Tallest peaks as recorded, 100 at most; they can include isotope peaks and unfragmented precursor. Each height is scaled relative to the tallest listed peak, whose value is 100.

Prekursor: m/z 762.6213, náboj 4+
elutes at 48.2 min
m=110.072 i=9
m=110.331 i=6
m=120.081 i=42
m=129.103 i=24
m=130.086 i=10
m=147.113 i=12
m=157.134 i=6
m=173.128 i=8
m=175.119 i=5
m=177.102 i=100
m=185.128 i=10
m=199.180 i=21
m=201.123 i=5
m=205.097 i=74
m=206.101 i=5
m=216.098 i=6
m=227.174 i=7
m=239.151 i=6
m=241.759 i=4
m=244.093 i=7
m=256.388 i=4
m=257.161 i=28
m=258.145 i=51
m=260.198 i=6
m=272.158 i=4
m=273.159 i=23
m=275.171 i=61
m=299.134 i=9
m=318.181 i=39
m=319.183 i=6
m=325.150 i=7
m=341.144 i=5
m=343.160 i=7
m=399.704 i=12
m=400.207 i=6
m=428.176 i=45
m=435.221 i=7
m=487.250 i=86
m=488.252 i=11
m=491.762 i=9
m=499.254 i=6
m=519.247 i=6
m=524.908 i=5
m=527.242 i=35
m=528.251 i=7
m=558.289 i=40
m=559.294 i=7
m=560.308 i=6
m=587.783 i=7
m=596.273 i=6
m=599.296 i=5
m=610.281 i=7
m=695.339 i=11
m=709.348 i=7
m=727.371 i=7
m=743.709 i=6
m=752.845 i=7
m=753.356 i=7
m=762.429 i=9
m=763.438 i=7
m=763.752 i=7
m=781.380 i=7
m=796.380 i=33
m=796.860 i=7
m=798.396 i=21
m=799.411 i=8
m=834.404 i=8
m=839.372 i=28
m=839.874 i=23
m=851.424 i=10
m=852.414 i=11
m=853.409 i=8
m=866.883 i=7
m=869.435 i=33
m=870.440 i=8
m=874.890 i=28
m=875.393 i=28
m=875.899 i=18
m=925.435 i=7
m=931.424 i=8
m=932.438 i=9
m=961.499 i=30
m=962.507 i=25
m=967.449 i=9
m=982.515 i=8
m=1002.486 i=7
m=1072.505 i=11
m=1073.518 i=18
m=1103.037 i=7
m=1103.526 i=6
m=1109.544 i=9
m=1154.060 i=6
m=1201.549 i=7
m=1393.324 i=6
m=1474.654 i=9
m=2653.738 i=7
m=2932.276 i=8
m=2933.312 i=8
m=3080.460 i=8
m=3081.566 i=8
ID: GFIPSNEVSLAAIASSSNTEFETHAPDQK 99%
Mods: none
Calculated mass: 3046.4520 Da
Mass error: +1.4 ppm
Intensity explained: 61%
Protein: Partitioning defective 6 homolog beta (PARD6B, Q9BYG5)
Position in protein: 333-361
Protein's organism: Homo sapiens
Observed mass: 3046.456 Da
Ions assigned: 177.102 = a2, 487.250 = y4, 205.097 = b2, 275.171 = y2, 258.145 = y2-NH3, 428.176 = internal PSNE, 120.081 = imm F, 558.289 = y5, 318.181 = b3, 527.242 = internal PSNEV, 875.393 = y16²⁺ iso1, 839.372 = y15²⁺, 257.161 = y2-H2O, 874.890 = y16²⁺, 129.103 = y1-H2O, 839.874 = y15²⁺ iso1, 875.899 = y16²⁺ iso2, 147.113 = y1, 488.252 = y4 iso1, 1072.505 = y9, 185.128 = internal LA, 130.086 = y1-NH3, 110.072 = imm H, 299.134 = internal PSN, 931.424 = y17²⁺, 173.128 = internal SL-CO, 1201.549 = y10, 925.435 = y8, 528.251 = internal PSNEV iso1, 325.150 = internal NEV-H2O, 559.294 = y5 iso1, 244.093 = internal NE, 343.160 = internal NEV, 216.098 = internal NT, 319.183 = b3 iso1, 157.134 = internal LA-CO, 201.123 = internal SL, 341.144 = internal PDQ, 206.101 = b2 iso1

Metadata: The sample under study is from Homo sapiens. Precursor fragmentation: HCD.